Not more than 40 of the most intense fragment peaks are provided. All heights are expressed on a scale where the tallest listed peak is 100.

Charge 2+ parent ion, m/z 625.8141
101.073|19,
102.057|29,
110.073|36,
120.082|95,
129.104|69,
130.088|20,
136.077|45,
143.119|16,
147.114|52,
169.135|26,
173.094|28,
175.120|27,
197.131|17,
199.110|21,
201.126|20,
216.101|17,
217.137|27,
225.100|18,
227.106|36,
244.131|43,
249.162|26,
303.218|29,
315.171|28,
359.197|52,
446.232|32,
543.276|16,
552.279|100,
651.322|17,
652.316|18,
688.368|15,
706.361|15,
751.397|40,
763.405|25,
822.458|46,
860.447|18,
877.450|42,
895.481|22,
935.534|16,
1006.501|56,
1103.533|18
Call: FPENGFLSPDK
Est. probability: 0.99
Elemental formula: C58H83N13O18 | Bonds covered: 7 of 10 | Precursor neutral mass: 1249.614 Da
Matched peaks: 102.057 (Imm-E), 120.082 (Imm-F), 129.104 (y(1)-H2O), 130.088 (y(1)-NH3), 147.114 (y(1)), 199.110 (int(PE-CO)), 201.126 (int(LS)), 217.137 (a(2)), 227.106 (int(PE)), 244.131 (y(2)-H2O), 359.197 (y(3)), 446.232 (y(4)), 543.276 (y(10)-H2O^2), 552.279 (y(10)^2), 688.368 (y(6)-H2O), 763.405 (y(7)), 877.450 (y(8)), 1006.501 (y(9))

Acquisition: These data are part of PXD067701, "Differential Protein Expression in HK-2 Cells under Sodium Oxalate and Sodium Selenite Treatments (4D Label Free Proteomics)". The sample was obtained from Homo sapiens. Conditions of this sample: strain: HK-2; material: cells. Proteins were digested with trypsin. Mass spectrometer: Q Exactive. Fragmentation method: HCD.